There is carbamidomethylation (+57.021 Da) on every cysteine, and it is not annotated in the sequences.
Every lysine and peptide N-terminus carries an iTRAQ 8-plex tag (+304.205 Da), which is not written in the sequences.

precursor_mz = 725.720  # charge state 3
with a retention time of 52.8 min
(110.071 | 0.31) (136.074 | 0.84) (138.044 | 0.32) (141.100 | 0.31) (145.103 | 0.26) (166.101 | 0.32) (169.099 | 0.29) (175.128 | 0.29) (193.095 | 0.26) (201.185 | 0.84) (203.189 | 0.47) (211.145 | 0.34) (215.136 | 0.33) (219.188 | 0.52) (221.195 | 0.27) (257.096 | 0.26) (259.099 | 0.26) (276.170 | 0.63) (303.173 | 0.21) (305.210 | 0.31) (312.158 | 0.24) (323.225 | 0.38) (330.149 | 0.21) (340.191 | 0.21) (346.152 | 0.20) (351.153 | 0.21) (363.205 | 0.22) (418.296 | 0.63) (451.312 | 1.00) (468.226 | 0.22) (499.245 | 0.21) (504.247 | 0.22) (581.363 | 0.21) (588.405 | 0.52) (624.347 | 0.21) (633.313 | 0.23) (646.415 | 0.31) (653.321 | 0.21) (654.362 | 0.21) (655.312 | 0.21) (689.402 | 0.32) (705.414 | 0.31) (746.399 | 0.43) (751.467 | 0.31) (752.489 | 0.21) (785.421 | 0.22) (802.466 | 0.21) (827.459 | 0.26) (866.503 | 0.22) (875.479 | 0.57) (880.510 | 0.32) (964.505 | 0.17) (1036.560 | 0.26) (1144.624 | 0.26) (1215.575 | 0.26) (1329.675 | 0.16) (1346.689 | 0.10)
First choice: LLGYEYTGVELEIDTR - firm, 99%
PTMs: only the fixed ones
Calculated mass: 2174.1414 Da
Matched intensity: 23%
Order taken from the database: L2-G3, Y6-T7, G8-E10, E12-D14, T15-R16
Ion assignments: 276.17: y2, 633.31: y5, 746.40: y6, 418.30: b1, 588.41: b3, 751.47: b4, 880.51: b5, 1144.62: b7, 136.07: imm Y

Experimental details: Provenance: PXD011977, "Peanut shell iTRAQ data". The sample material stems from Arachis hypogaea. Recorded for this sample: run type: fraction series; material: shell; extract: high-pH reversed-phase peptide fraction; itraq channels: mixed treatment conditions. Protein digestion was performed with trypsin. MS instrument: TripleTOF 5600.